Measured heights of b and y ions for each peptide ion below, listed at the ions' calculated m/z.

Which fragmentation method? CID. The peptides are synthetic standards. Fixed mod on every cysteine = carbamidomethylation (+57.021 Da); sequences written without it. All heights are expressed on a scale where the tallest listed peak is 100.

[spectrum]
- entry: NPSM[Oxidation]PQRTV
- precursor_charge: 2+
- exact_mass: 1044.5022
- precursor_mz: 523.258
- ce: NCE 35
Mass	INTENSITY	assignment
212.103	7	b2
219.134	3	y2
299.135	2	b3
300.677	3	y5++
374.195	4	y6++
375.235	9	y3
414.195	6	b7++
417.711	10	y7++
446.170	21	b4
464.719	19	b8++
466.237	58	y8++
503.294	1	y4
600.346	100	y5
671.282	3	b6
747.382	23	y6
827.383	3	b7
834.414	9	y7

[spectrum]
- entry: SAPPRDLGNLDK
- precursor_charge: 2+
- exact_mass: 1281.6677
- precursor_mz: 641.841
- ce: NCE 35
Mass	INTENSITY	assignment
262.140	4	y2
375.224	3	y3
387.703	2	y7++
465.754	2	y8++
489.267	13	y4
509.283	2	b5
514.280	1	y9++
546.288	3	y5
562.807	100	y10++
568.788	1	b11++
598.325	2	y11++
624.310	31	b6
659.372	17	y6
737.394	2	b7
774.399	2	y7
794.416	2	b8
908.458	5	b9
930.500	1	y8
1021.543	11	b10
1027.553	6	y9
1124.606	5	y10
1136.569	17	b11

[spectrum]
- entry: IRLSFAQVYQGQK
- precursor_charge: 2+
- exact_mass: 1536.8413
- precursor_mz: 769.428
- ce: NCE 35
Mass	INTENSITY	assignment
270.192	5	b2
275.171	6	y2
332.193	27	y3
383.277	5	b3
408.740	2	b7++
425.725	4	y7++
460.251	16	y4
461.243	5	y8++
470.309	7	b4
539.806	3	b9++
578.293	2	y10++
603.835	6	b10++
617.377	14	b5
623.315	69	y5
632.346	7	b11++
634.835	3	y11++
688.414	28	b6
696.375	7	b12++
712.886	4	y12++
722.383	32	y6
816.473	47	b7
850.442	13	y7
915.541	100	b8
921.479	19	y8
1068.547	7	y9
1078.604	75	b9
1155.579	9	y10
1206.663	71	b10
1263.684	28	b11
1268.663	19	y11
1391.743	32	b12

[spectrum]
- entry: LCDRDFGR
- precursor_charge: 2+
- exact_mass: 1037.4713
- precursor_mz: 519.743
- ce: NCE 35
Mass	INTENSITY	assignment
175.119	9	y1
232.140	2	y2
274.122	4	b2
325.672	29	y5++
379.209	100	y3
383.186	6	y6++
389.149	2	b3
404.176	3	b6++
432.687	2	b7++
463.201	2	y7++
494.236	7	y4
545.250	3	b4
650.337	2	y5
660.277	95	b5
807.345	2	b6
864.367	11	b7

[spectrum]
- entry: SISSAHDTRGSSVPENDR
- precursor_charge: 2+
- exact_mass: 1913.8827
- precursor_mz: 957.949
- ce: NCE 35
Mass	INTENSITY	assignment
375.187	1	b4
404.189	15	y3
446.225	2	b5
558.773	1	y10++
583.283	9	b6
609.297	54	y11++
630.284	52	y5
666.811	7	y12++
698.310	100	b7
729.353	9	y6
735.340	7	y13++
756.358	2	b15++
770.859	5	y14++
799.358	8	b8
813.379	3	b16++
814.375	11	y15++
816.385	10	y7
857.891	7	y16++
870.893	8	b17++
903.417	8	y8
914.433	8	y17++
960.438	5	y9
1012.481	4	b10
1099.513	4	b11
1186.545	5	b12
1217.587	63	y11
1285.613	55	b13
1332.614	2	y12
1382.666	1	b14
1511.708	27	b15
1540.710	2	y14
1625.751	3	b16
1740.778	73	b17

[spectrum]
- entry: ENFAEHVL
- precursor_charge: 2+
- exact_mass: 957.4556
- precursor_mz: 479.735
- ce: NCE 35
Mass	INTENSITY	assignment
231.170	13	y2
244.093	8	b2
249.140	5	y4++
358.192	30	y6++
364.654	2	b6++
368.229	53	y3
391.161	23	b3
414.188	78	b7++
415.214	16	y7++
462.198	48	b4
497.272	98	y4
568.309	100	y5
591.241	4	b5
715.377	33	y6
728.300	7	b6
827.368	11	b7
829.420	5	y7

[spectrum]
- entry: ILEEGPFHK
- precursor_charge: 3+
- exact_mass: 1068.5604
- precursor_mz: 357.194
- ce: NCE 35
Mass	INTENSITY	assignment
147.113	4	y1
227.175	15	b2
293.161	15	y5++
422.203	47	y7++
462.235	1	b8++
478.745	100	y8++
485.261	3	b4
585.314	2	y5
714.357	2	y6

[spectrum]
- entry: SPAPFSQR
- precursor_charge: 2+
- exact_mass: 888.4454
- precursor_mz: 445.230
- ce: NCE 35
Mass	INTENSITY	assignment
185.092	19	b2
256.129	37	b3
269.143	3	y4++
317.669	22	y5++
353.182	64	b4
390.210	4	y3
401.714	14	y7++
537.278	9	y4
634.331	100	y5
705.368	24	y6